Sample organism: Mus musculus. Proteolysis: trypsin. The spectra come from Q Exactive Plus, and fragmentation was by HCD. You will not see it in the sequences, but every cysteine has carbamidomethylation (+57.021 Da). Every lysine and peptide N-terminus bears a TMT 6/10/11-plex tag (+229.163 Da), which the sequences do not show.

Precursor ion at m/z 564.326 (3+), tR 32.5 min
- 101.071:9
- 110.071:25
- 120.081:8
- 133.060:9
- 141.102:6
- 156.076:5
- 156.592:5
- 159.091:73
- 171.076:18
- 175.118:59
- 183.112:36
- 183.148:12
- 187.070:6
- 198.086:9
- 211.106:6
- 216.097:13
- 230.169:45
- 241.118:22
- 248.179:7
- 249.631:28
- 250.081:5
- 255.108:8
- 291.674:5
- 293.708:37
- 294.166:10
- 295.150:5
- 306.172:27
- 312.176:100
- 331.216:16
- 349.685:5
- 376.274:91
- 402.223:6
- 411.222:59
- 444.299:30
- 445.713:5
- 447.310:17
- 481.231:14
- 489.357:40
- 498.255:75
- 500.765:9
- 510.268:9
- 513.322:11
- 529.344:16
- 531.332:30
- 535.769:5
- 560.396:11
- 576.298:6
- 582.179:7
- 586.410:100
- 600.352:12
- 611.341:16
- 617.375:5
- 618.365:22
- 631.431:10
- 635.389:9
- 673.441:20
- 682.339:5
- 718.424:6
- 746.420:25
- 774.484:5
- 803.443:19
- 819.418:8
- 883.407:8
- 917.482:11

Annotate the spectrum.
Imm-Q 101.071 | cleaved tag 230.169 | y3++ 293.708 | b1 331.216 | y1 376.274 | b2 444.299 | y2 489.357 | b3-H2O 513.322 | b3 531.332 | y3 586.410 | b4-H2O 600.352 | b4 618.365 | y4 673.441 | a5 718.424 | b5 746.420 | y5 774.484 | b6 803.443 | b7 917.482

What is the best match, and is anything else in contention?
TLSSQGNTSPLK (prob. 99%)